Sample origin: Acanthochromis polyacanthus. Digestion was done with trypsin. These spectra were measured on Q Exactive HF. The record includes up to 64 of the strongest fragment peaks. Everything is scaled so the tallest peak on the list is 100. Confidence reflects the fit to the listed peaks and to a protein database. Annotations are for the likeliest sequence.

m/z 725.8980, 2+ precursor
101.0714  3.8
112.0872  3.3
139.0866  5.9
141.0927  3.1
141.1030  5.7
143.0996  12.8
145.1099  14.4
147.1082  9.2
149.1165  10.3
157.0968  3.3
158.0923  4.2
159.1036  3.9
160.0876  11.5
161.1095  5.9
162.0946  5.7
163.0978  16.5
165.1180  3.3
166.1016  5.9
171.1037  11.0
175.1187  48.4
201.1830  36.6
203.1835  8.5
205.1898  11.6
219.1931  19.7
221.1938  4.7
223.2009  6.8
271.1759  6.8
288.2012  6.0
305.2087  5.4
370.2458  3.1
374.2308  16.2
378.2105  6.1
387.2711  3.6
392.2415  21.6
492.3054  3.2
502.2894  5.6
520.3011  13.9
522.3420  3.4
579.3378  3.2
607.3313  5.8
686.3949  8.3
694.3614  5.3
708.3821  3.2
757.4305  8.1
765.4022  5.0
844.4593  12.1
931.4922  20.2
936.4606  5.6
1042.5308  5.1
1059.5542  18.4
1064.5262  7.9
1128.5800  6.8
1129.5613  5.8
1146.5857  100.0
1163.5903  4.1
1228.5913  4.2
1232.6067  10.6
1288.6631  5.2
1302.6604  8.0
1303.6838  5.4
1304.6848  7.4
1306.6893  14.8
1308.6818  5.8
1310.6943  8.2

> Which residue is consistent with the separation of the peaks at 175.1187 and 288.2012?
Subtraction gives 113.0825, which matches the residue mass of leucine or isoleucine (L/I) (113.0841).

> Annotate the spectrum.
{"y1+": 175.12, "y2+": 288.20, "y3+": 387.27, "y6+": 686.39, "y7+": 757.43, "y8+": 844.46, "y9+": 931.49, "y10+": 1059.55, "b1+": 392.24, "b2+": 520.30, "b3+": 607.33, "b4+": 694.36, "b5+": 765.40, "b7+": 936.46, "b8+": 1064.53, "b9+": 1163.59, "y1-NH3+": 158.09, "y2-NH3+": 271.18, "y3-NH3+": 370.25, "y10-NH3+": 1042.53, "b2-H2O+": 502.29, "a2+": 492.31, "a3+": 579.34, "immonium Q": 101.07, "immonium R-NH3": 112.09, "whole tag": 305.21}

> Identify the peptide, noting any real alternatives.
(+304.21)-SQSSAGNQVIR
Confidence: 99%

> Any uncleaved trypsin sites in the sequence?
The peptide contains none.